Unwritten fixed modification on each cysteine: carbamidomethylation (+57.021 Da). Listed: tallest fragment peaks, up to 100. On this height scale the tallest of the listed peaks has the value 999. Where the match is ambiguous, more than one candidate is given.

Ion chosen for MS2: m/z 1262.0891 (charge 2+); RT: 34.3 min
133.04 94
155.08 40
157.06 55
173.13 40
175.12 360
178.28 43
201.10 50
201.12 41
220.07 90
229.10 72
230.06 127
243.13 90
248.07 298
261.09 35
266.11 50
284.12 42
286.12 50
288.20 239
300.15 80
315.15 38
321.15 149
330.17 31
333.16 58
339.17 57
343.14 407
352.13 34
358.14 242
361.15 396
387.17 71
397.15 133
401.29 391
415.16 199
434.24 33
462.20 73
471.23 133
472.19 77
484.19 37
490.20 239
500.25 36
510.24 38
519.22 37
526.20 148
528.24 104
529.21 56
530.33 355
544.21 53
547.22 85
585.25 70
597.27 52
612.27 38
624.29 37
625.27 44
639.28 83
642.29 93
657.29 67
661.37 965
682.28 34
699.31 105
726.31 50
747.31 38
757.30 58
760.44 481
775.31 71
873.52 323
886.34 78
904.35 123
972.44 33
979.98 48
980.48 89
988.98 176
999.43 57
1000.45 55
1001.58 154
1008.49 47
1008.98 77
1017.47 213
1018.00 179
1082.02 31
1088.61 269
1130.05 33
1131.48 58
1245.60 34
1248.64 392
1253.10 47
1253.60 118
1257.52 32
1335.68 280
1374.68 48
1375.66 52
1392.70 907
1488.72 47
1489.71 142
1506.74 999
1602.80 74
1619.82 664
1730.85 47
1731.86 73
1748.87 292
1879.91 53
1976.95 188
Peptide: CSLEGPMELNGSCSQLVMELLR
Confidence: secure
Could also be: none
Chemical formula: C103H175N29O36S4 | Calculated mass: 2522.1637 Da | Cleavages seen: 20 of 21 | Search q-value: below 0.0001 | From protein: Tudor domain-containing protein 1 (Tdrd1, Q99MV1) | Residues: 1047-1068 | Species: Mus musculus | Neutral mass: 2522.164 Da
Identified fragments:
| m/z | ion |
|---|---|
| 133.04 | a1 |
| 155.08 | int(GP) |
| 173.13 | int(SL-CO) |
| 175.12 | y1 |
| 201.10 | int(PM-CO) |
| 201.12 | int(SL) |
| 220.07 | a2 |
| 229.10 | int(PM) |
| 230.06 | b2-H2O |
| 243.13 | int(LE) |
| 248.07 | b2 |
| 261.09 | int(ME) |
| 266.11 | int(EGP-H2O) |
| 284.12 | int(EGP) |
| 286.12 | int(GPM) |
| 288.20 | y2 |
| 300.15 | int(LEG) |
| 333.16 | a3 |
| 343.14 | b3-H2O |
| 358.14 | int(PME) |
| 361.15 | b3 |
| 401.29 | y3 |
| 415.16 | int(EGPM) |
| 462.20 | a4 |
| 471.23 | int(PMEL) |
| 472.19 | b4-H2O |
| 490.20 | b4 |
| 519.22 | a5 |
| 529.21 | b5-H2O |
| 530.33 | y4 |
| 547.22 | b5 |
| 642.29 | int(PMELNG) |
| 661.37 | y5 |
| 747.31 | a7 |
| 757.30 | b7-H2O |
| 760.44 | y6 |
| 775.31 | b7 |
| 873.52 | y7 |
| 886.34 | b8-H2O |
| 904.35 | b8 |
| 979.98 | y17-H2O^2 |
| 980.48 | y17-NH3^2 |
| 988.98 | y17^2 |
| 999.43 | b9-H2O |
| 1001.58 | y8 |
| 1008.49 | y18-H2O^2 |
| 1008.98 | y18-NH3^2 |
| 1082.02 | y19^2 |
| 1088.61 | y9 |
| 1130.05 | y20-NH3^2 |
| 1131.48 | b10 |
| 1248.64 | y10 |
| 1257.52 | b12-H2O |
| 1335.68 | y11 |
| 1374.68 | y12-H2O |
| 1375.66 | y12-NH3 |
| 1392.70 | y12 |
| 1488.72 | y13-H2O |
| 1489.71 | y13-NH3 |
| 1506.74 | y13 |
| 1602.80 | y14-NH3 |
| 1619.82 | y14 |
| 1730.85 | y15-H2O |
| 1731.86 | y15-H2O M+1 |
| 1748.87 | y15 |
| 1879.91 | y16 |
| 1976.95 | y17 |

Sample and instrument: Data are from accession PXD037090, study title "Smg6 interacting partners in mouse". The sample originates from Mus musculus. Recorded for this sample: material: chromatoid body from testis; genotype: control (Smg6 floxed, Ngn3-Cre negative); extract: DDX4 immunoprecipitation (chromatoid body isolation). Proteins were subjected to digestion with trypsin. The spectra come from LTQ Orbitrap Elite, and fragmentation was by HCD.